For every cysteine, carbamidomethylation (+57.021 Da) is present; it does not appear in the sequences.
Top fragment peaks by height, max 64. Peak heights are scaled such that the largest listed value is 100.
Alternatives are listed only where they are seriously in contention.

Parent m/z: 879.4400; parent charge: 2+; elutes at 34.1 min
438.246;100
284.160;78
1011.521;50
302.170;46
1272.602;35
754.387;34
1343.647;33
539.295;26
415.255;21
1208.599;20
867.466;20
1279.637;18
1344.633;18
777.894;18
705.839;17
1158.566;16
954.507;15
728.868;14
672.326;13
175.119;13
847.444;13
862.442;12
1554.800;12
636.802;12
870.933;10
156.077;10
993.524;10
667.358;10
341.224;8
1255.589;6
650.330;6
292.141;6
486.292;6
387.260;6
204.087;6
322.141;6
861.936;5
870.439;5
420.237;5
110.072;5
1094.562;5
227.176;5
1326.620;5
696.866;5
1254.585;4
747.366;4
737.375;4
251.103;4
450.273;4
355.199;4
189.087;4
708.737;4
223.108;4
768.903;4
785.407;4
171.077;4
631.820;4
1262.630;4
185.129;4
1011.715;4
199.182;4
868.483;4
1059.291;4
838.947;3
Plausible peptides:
* STLLANM[+15.9949]GSLSQTPGHK 90%
Molecular formula: C73H124N22O26S
Explained intensity: 80%
Bond coverage: 12 of 16
Protein match: Ataxin-1 (ATXN1, P54253)
Species: Homo sapiens
Measured neutral mass: 1756.865 Da
Ions assigned: 438.246 = y4, 539.295 = y5, 667.358 = y6, 754.387 = y7, 867.466 = y8, 954.507 = y9, 1011.521 = y10, 1158.566 = y11, 1272.602 = y12, 636.802 = y12^2, 1343.647 = y13, 672.326 = y13^2, 728.868 = y14^2, 785.407 = y15^2, 189.087 = b2, 302.170 = b3, 415.255 = b4, 486.292 = b5, 747.366 = b7, 420.237 = y4-H2O, 650.330 = y6-NH3, 993.524 = y10-H2O, 1094.562 = y11-CH4SO, 1208.599 = y12-CH4SO, 1254.585 = y12-H2O, 1255.589 = y12-NH3, 1279.637 = y13-CH4SO, 1326.620 = y13-NH3, 696.866 = y14-CH4SO^2, 171.077 = b2-H2O, 284.160 = b3-H2O, 387.260 = a4, 847.444 = parent-CH4SO^2, 870.439 = parent-H2O^2, 870.933 = parent-NH3^2, 185.129 = internal-LA, 199.182 = internal-LL-CO, 227.176 = internal-LL, 292.141 = internal-PGH, 110.072 = immonium H

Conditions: Taxon: Homo sapiens. Peptide fragmentation: HCD.